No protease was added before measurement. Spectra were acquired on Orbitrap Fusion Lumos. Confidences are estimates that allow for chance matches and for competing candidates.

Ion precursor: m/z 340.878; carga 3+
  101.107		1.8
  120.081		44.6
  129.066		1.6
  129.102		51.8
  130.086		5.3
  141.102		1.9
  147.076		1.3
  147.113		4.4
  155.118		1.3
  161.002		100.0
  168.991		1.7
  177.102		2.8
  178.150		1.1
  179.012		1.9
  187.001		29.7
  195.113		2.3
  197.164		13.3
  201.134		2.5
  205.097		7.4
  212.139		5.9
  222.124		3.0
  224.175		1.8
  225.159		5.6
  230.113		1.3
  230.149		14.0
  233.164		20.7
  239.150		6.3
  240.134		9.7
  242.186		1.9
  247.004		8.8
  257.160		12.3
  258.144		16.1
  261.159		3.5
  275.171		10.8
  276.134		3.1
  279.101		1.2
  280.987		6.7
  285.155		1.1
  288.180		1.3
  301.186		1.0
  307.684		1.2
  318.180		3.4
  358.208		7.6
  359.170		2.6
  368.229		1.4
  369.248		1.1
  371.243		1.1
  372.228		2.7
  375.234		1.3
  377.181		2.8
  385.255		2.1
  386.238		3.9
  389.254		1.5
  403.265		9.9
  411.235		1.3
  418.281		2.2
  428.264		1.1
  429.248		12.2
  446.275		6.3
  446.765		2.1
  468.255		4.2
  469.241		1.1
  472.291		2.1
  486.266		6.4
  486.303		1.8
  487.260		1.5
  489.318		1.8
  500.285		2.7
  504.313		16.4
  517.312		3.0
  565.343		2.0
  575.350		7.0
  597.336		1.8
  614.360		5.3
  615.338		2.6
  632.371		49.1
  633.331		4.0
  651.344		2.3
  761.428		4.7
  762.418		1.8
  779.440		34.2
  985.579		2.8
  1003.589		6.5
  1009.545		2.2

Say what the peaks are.
147.113 [y1+], 275.171 [y2+], 632.371 [y5+], 779.440 [y6+], 446.765 [y7++], 242.186 [b2+], 389.254 [b3+], 486.303 [b4+], 129.102 [y1-H2O+], 130.086 [y1-NH3+], 257.160 [y2-H2O+], 258.144 [y2-NH3+], 517.312 [y4-H2O+], 615.338 [y5-NH3+], 762.418 [y6-NH3+], 224.175 [b2-H2O+], 225.159 [b2-NH3+], 371.243 [b3-H2O+], 372.228 [b3-NH3+], 429.248 [b7-NH3++], 101.107 [a1+], 486.266 [int(PFLQ)], 120.081 [F immonium]

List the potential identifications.
- KLFPFLQK - 90%
- KIFVSGKSGV-[-0.9840] - 5%
More than one sequence is compatible with the scan.

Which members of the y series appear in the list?
y1, y2, y5, y6 and y7.

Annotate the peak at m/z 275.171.
Identity of m/z 275.171: y2+ - the last 2 residues (QK), charge 1+.

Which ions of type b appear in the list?
b2, b3 and b4.